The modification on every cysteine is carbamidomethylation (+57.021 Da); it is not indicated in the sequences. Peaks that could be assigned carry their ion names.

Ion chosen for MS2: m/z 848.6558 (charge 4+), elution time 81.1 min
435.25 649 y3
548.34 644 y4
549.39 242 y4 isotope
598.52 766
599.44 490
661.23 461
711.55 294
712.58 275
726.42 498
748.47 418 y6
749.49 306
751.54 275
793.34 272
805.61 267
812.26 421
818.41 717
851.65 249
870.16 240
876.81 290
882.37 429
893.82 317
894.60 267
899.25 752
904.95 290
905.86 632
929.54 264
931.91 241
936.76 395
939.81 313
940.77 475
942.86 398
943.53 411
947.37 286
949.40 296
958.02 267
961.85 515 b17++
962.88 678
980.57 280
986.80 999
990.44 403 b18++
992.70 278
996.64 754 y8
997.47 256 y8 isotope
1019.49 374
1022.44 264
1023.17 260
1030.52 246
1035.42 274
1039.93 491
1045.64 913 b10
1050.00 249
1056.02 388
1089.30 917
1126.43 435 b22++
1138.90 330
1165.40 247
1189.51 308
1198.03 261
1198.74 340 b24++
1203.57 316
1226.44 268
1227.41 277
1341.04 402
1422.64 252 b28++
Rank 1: LADQCTGLQ[Deamidated]GFLVFHSFGGGTGSGFTSLLMER (prob. 40%) or LADQ[Deamidated]CTGLQGFLVFHSFGGGTGSGFTSLLMER (prob. 35%) or something else (prob. 25%)

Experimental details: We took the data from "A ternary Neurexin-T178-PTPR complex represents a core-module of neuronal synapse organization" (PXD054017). The study's record names Mus musculus and Rattus norvegicus. Multi-epitope affinity purifications with many antibodies against synaptic proteins, using solubilized mouse brain membranes, were analysed by label-free MS to map trans-synaptic protein networks; IgG and target-knockout APs serve as negative controls. Knockdown of the tetraspanin T178B in cultured neurons tested its role in the Neurexin-T178-PTPR core module. Experimental condition: material: brain membrane fraction; treatment: affinity purification with anti-NRX1-3; method: Orbitrap Elite, CID top10. Protein digestion was performed with trypsin. How were the ions fragmented? By CID. Fragment masses are of low resolution, good to about 0.5 m/z.